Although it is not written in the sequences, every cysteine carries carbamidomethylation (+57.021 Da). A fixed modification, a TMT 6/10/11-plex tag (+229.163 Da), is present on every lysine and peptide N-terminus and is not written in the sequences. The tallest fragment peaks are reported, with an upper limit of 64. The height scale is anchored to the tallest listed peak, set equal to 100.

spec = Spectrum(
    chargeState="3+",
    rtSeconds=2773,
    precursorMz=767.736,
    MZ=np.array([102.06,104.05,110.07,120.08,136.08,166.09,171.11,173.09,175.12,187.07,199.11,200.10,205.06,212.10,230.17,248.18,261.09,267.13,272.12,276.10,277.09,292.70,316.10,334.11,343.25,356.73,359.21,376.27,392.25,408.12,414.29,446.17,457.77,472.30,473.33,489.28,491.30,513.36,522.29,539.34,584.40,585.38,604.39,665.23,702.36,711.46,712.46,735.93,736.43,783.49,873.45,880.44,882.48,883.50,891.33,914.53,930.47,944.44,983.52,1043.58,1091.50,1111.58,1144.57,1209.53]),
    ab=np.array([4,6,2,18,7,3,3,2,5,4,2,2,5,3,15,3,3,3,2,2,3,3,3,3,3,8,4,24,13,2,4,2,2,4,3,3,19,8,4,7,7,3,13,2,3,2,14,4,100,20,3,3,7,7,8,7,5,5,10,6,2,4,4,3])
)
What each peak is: y1+ +K (376.27), y2+ +D (491.30), y3+ +I (604.39), y5+ +DY (882.48), y6+ +T (983.52), y8+ +GA (1111.58), b2+ +AI (414.29), b3+ +V (513.36), b4+ +A (584.40), b5+ +Q (712.46), b6+ +A (783.49), b7+ +M (914.53), b8+ +E (1043.58), internal M(ox)GA (276.10), internal EM(ox)G-H2O (316.10), internal EM(ox)G (334.11), internal MEM(ox) (408.12), imm. E (102.06), imm. M (104.05), imm. Y (136.08), whole tag (230.17)
Proposed peptide: AIVAQAMEM(ox)GATDYIDK
Confidence: firm, 99%
Alternative assignments: none found
Modifications: oxidation on M9; Formula: C94[13C]8H167N21[15N]2O32S2; Share of listed intensity explained: 40%; Bonds covered: 13 of 16; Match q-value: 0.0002; Protein: histidine kinase (DQK91_03960, A0A6P1ZL53); Protein positions: 105-121; Protein's organism: Oceanidesulfovibrio marinus; Measured neutral mass: 2300.186 Da; Order taken from the database: A1-I2, G10-A11, D13-Y14

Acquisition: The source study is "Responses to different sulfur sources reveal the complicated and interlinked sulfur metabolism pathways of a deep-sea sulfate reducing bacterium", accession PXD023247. The sample is from Oceanidesulfovibrio marinus. Cells lysed by sonication in 8 M urea; reduced, alkylated, trypsin digested; TMT labelled, pooled; high-pH reverse-phase fractionation; nanoLC-MS/MS on Q Exactive Plus, NSI positive mode, data-dependent acquisition. Sample details: run type: fraction series; strain: CS1; material: cells. The digest was prepared with trypsin. Data were collected with HCD fragmentation on Q Exactive Plus.